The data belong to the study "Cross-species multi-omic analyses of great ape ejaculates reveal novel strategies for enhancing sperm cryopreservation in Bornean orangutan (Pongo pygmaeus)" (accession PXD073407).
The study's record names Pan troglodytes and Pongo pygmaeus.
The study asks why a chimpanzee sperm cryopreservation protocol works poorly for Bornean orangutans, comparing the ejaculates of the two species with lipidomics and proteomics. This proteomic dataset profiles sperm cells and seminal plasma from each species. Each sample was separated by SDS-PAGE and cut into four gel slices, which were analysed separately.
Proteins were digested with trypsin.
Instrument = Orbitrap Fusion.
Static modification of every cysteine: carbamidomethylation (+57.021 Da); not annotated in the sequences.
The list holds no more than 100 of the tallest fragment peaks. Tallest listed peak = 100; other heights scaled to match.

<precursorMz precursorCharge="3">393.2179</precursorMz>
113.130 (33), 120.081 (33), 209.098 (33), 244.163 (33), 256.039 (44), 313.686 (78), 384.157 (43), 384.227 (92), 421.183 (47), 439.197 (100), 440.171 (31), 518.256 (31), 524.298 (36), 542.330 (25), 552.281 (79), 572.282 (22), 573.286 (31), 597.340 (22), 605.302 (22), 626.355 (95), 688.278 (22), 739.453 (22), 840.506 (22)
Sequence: HAETLPEKPR
Posterior probability: 65%
Alternatives: another sequence or form (35%)
Precursor neutral mass: 1176.632 Da
Fragment assignments:
- y5++, 313.686
- y6, 739.453
- y7, 840.506
- b4, 439.197
- b5, 552.281
- b4-H2O, 421.183